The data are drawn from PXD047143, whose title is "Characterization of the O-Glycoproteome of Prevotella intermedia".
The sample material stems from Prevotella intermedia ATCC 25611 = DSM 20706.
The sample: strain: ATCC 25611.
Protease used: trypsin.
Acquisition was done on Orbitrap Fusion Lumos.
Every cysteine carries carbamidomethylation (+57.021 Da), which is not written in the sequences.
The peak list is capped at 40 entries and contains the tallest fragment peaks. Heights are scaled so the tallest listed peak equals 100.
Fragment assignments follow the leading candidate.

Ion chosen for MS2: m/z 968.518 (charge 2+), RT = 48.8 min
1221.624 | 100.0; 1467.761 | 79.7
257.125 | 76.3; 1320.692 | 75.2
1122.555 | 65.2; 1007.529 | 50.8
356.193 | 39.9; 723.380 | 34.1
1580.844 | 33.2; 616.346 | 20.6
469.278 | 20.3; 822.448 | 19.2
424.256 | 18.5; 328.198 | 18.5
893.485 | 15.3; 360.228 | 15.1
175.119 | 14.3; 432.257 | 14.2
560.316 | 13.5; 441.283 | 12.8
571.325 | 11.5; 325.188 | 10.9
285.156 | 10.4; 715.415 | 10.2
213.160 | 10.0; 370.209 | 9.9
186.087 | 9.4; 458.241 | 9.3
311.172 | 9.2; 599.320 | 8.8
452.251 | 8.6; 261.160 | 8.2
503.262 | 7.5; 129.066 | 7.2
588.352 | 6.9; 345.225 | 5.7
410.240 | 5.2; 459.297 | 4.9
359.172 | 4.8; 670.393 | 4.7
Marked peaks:
175.119: y1 +R
345.225: y3 +AV
432.257: y4 +S
560.316: y5 +Q
723.380: y6 +Y
822.448: y7 +V
893.485: y8 +A
1007.529: y9 +N
1122.555: y10 +D
1221.624: y11 +V
1320.692: y12 +V
1467.761: y13 +F
1580.844: y14 +L
129.066: b2 +AG
257.125: b3 +Q
356.193: b4 +V
469.278: b5 +L
616.346: b6 +F
715.415: b7 +V
328.198: y3-NH3
452.251: b5-NH3
599.320: b6-NH3
441.283: a5
588.352: a6
186.087: int(GQ)
213.160: int(VL)
261.160: int(LF)
285.156: int(GQV)
360.228: int(VLF)
459.297: int(VLFV)
Interpretation: AGQVLFVVDNAVYQSAVR
Confidence: firm
PTMs: none
Theoretical neutral mass: 1935.0214 Da
Share of listed intensity explained: 90%
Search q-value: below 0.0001
Measured neutral mass: 1935.021 Da
Order not shown by the fragments: A1-G2, A16-V17